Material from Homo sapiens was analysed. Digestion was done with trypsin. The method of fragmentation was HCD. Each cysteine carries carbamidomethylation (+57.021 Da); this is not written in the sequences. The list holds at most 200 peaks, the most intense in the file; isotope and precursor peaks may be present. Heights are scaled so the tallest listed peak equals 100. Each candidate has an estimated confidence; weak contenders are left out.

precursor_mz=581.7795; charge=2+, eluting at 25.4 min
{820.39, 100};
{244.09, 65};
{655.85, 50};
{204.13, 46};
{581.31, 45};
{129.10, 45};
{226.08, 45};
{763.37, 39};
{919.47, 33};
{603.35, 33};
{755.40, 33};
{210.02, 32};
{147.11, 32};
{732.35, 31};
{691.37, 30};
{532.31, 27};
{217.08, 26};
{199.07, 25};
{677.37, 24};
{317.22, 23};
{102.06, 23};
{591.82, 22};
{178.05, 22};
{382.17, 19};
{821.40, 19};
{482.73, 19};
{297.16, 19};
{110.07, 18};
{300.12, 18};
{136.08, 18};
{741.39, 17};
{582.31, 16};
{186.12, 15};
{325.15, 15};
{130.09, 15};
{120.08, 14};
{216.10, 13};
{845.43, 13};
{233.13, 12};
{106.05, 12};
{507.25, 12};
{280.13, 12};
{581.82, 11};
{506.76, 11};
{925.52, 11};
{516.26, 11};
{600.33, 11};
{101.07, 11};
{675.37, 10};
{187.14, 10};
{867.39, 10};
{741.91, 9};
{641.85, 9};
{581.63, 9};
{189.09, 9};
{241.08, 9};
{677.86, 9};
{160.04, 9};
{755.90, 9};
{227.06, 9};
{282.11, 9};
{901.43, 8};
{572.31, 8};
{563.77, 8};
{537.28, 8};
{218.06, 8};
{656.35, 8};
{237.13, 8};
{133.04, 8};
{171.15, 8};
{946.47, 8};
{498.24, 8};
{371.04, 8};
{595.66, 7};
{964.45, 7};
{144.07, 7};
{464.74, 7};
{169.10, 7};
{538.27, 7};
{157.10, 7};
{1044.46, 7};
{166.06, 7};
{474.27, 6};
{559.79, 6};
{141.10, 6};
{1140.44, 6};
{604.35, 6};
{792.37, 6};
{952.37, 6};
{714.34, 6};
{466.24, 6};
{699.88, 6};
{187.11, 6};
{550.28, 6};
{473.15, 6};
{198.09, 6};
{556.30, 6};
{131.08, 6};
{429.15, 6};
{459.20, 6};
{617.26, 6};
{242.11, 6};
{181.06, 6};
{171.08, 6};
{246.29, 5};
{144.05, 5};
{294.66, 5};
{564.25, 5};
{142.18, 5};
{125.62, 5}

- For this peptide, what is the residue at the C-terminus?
  Lysine (K)

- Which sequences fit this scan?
  ENVGCASQIGK
Chance of being right: 99%

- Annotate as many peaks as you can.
  101.07 (Q immonium), 102.06 (a1), 129.10 (y1-H2O), 130.09 (y1-NH3), 133.04 (C(cam) immonium), 147.11 (y1), 186.12 (y2-H2O), 187.11 (y2-NH3), 204.13 (y2), 216.10 (a2), 226.08 (b2-H2O), 227.06 (b2-NH3), 244.09 (b2), 317.22 (y3), 325.15 (b3-H2O), 382.17 (b4-H2O), 532.31 (y5), 603.35 (y6), 604.35 (y6 isotope), 763.37 (y7), 820.39 (y8), 821.40 (y8 isotope), 919.47 (y9)

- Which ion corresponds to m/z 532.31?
  The peak at m/z 532.31 is the ion y5, which here means the last 5 residues (SQIGK), charge 1+.

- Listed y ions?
  y1, y2, y3, y5, y6, y7, y8 and y9.

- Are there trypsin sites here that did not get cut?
  No, none.

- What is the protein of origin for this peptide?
  Protein phosphatase Mn(2+)-dependent 1K (PPM1K, Q8N3J5), residues 93 to 103.